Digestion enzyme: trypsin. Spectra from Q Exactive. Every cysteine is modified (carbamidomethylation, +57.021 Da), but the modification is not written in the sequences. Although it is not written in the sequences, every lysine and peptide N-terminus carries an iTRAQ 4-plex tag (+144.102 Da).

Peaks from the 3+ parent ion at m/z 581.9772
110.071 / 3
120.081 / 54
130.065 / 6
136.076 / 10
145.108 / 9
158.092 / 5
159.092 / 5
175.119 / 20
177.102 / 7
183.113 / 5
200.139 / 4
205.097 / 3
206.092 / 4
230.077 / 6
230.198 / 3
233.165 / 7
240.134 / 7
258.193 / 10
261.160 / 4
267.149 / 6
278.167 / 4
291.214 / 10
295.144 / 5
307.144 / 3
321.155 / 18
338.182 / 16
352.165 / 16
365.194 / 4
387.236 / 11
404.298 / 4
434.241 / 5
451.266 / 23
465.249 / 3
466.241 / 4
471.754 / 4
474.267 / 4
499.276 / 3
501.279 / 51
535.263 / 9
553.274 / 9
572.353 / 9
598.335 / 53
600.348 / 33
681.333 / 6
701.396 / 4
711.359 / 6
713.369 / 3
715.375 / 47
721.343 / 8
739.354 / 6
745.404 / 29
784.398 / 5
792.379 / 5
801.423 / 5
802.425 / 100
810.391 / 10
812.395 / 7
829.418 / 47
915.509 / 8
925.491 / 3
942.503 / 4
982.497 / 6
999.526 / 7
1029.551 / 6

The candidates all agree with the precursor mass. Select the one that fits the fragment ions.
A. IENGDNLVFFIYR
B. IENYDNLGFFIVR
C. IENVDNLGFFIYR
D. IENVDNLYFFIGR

The answer is C.

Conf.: 99%
Ions assigned: y1 = 175.12, y2 = 338.18, y3 = 451.27, y4 = 598.34, y5 = 745.40, y6 = 802.43, y7 = 915.51, y8 = 1029.55, b1 = 258.19, b2 = 387.24, b3 = 501.28, b4 = 600.35, b5 = 715.38, b6 = 829.42, b7 = 942.50, b8 = 999.53, y1-NH3 = 158.09, y2-NH3 = 321.16, y3-NH3 = 434.24, b6-NH3 = 812.40, b8-NH3 = 982.50, a1 = 230.20, a4 = 572.35, a6 = 801.42, internal GF-CO = 177.10, internal GF = 205.10, internal DN = 230.08, internal FI-CO = 233.17, internal FI = 261.16, internal FF-CO = 267.15, internal FF = 295.14, internal GFF = 352.17, internal LGFF = 465.25, imm(F) = 120.08, imm(Y) = 136.08, whole tag = 145.11